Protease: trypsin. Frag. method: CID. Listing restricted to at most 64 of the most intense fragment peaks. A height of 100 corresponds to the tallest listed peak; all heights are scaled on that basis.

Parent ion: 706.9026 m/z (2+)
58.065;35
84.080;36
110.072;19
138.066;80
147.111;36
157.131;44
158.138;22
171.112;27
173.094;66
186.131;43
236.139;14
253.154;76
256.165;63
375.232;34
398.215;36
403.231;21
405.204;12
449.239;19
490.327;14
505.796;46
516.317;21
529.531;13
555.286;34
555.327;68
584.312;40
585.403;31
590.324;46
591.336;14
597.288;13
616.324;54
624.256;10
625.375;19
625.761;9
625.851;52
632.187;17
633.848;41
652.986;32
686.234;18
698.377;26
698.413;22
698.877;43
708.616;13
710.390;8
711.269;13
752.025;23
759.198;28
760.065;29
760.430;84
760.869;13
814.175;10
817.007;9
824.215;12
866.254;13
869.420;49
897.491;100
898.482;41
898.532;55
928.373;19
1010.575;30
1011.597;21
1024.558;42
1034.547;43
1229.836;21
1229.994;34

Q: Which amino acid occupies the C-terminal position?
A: The residue is lysine (K).

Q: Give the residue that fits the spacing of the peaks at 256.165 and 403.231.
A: A difference of 147.066 is observed; it matches phenylalanine (F), residue mass 147.068.

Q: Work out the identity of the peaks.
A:
84.080,immonium K-NH3
110.072,immonium H
147.111,y1
157.131,a2
256.165,b3
398.215,internal FLH
403.231,b4
505.796,y9^2+
516.317,b5
590.324,y5
633.848,b12^2+
698.377,prec-NH3^2+
698.877,prec-NH3^2+ M+1
710.390,b7
760.430,y7
897.491,y8
1010.575,y9
1024.558,b10

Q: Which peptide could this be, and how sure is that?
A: LAAFLHGISNNKK [very strong, 99%]